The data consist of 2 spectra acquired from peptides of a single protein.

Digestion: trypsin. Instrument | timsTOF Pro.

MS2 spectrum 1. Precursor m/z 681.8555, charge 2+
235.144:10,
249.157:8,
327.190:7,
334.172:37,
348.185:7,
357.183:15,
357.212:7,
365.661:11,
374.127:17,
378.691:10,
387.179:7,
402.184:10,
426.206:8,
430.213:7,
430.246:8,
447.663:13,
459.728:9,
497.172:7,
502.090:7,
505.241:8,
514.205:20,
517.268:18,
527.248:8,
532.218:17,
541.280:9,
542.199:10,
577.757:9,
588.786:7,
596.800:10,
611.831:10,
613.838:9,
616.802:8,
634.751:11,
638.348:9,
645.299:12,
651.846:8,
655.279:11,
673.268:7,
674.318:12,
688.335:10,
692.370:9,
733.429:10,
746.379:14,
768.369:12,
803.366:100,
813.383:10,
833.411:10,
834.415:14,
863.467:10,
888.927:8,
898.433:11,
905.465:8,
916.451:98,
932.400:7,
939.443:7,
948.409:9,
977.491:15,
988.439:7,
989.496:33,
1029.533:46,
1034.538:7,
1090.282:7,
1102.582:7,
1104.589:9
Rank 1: AVYLLDGNSWPK [99%]
Peaks accounted for: 803.37 (y7) | 916.45 (y8) | 1029.53 (y9) | 334.17 (b3) | 517.27 (y4) | 374.13 (internal DGNS) | 898.43 (y8-H2O) | 688.34 (y6) | 402.18 (y7++) | 596.80 (y10++) | 430.25 (y3)

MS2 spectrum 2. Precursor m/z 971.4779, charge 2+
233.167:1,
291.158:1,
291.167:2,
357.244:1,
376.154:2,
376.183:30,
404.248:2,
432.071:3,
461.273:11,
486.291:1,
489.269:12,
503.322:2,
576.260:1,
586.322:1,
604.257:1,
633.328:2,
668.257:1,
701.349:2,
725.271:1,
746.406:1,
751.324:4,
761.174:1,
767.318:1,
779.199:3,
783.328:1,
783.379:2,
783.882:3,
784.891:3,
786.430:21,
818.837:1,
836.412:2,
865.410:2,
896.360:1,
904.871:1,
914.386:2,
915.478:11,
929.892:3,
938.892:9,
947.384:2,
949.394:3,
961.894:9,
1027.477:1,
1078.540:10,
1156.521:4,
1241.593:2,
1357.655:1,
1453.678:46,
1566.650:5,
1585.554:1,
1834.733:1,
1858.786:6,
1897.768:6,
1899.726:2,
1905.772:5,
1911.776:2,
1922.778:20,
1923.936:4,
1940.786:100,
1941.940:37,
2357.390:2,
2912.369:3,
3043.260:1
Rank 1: FLDLPDYYEPGEVISGK [99%]
Peaks accounted for: 1453.68 (y13) | 1941.94 (p) | 376.18 (b3) | 786.43 (y8) | 489.27 (b4) | 461.27 (a4) | 915.48 (y9) | 1078.54 (y10) | 1156.52 (b9) | 783.88 (y14++) | 404.25 (y4) | 291.17 (y3) | 1241.59 (y11) | 701.35 (b6) | 503.32 (y5) | 233.17 (a2) | 586.32 (b5) | 486.29 (y5-NH3) | 1027.48 (b8) | 668.26 (internal PDYYE)

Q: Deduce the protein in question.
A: Alpha-2-macroglobulin-like (LOC113048781, A0A6P6K2K7, Carassius auratus).

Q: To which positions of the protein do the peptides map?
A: FLDLPDYYEPGEVISGK (364-380), AVYLLDGNSWPK (395-406).

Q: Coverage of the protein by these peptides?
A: Sequence coverage is 2% (29 of 1455 residues).